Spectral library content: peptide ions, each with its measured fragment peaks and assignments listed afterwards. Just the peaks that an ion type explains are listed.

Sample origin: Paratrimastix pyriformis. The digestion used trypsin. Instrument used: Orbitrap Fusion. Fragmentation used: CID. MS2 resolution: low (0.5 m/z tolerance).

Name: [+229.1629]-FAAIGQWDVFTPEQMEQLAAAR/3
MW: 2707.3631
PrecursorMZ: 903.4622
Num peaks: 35
317.17 27 y3
388.27 14 y4
519.20 8 b3
560.06 27 b8(2+)
609.52 63 b9(2+)
622.62 60 y11(2+)
632.38 24 b4
633.37 10 b4 M+1
673.19 31 y12(2+)
683.21 37 b10(2+)
733.64 100 b11(2+)
737.34 7 y13-H2O(2+)
746.41 23 y13(2+)
758.42 13 y7
817.47 31 b6
818.49 19 b6 M+1
889.34 14 y8
890.29 7 y8 M+1
1003.49 8 b7
1017.56 7 y9
1118.61 22 b8
1119.71 16 b8 M+1
1161.52 42 b18(2+)
1196.56 8 b19(2+)
1217.81 23 b9
1232.53 17 b20(2+)
1243.72 80 y11
1244.74 62 y11 M+1
1268.13 17 b21(2+)
1344.75 17 y12
1364.78 21 b10
1365.76 20 b10 M+1
1465.90 24 b11
1491.83 13 y13
1492.97 12 y13 M+1
Posterior probability: 99%

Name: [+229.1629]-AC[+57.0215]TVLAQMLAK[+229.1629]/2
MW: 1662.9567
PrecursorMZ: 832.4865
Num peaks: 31
273.25 6 a1
301.41 15 b1
376.28 47 y1
377.19 12 y1 M+1
433.32 8 a2
447.36 48 y2
461.29 21 b2
534.29 13 a3
560.43 45 y3
561.28 7 y3 M+1
562.30 41 b3
643.35 14 b4-H2O
644.41 21 b4-NH3
661.29 100 b4
691.44 50 y4
746.42 6 a5
774.47 93 b5
775.61 6 b5 M+1
819.55 40 y5
823.67 52 prec-H2O(2+)
845.49 37 b6
890.60 90 y6
891.72 8 y6 M+1
973.61 62 b7
1003.66 93 y7
1102.76 31 y8
1104.67 43 b8
1105.66 9 b8 M+1
1203.87 26 y9
1217.77 48 b9
1363.97 32 y10
Posterior probability: 99%